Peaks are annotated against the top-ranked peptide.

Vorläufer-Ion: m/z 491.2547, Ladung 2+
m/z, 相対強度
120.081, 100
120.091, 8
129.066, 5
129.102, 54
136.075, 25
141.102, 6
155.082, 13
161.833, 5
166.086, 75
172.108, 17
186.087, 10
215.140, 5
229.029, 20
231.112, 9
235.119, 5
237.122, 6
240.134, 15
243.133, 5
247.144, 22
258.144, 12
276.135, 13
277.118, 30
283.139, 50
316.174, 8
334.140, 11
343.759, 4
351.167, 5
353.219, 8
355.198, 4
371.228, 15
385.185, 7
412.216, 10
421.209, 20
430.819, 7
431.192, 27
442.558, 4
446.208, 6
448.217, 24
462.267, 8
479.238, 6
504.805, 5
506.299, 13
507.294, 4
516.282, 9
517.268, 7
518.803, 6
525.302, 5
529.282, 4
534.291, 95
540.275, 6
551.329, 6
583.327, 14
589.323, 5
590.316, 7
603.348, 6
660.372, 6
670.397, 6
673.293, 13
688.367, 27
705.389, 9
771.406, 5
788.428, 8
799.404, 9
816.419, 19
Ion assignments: imm(F) (120.081), imm(Y) (136.075), internal-PG (155.082), y1 (166.086), internal-GQ (186.087), internal-EL-CO (215.140), b2-H2O (240.134), internal-EL (243.133), b2 (258.144), y2-H2O (276.135), y2-NH3 (277.118), internal-PGQ (283.139), b5²⁺ (316.174), y3-NH3 (334.140), y3 (351.167), b3-H2O (353.219), b3 (371.228), y4-NH3 (431.192), y4 (448.217), a4 (506.299), b4-H2O (516.282), b4-NH3 (517.268), b4 (534.291), a6 (660.372), b6 (688.367), a7 (788.428), b7-NH3 (799.404), b7 (816.419)
Best candidate: KELYPGQF
Conf.: firm
Modified residues: none; Elemental formula: C47H68N10O13; Error: -1.9 ppm; Matched intensity: 66%; Neutral mass: 980.495 Da; Residues whose order the peaks leave open: K1-E2

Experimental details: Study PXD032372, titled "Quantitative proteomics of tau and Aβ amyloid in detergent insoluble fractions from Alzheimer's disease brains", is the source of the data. The sample material stems from Homo sapiens. Sample details: material: frontal cortex; clinical group: Alzheimer's disease. Protein cleavage by Lys-N. Spectra were recorded on Orbitrap Eclipse using HCD fragmentation.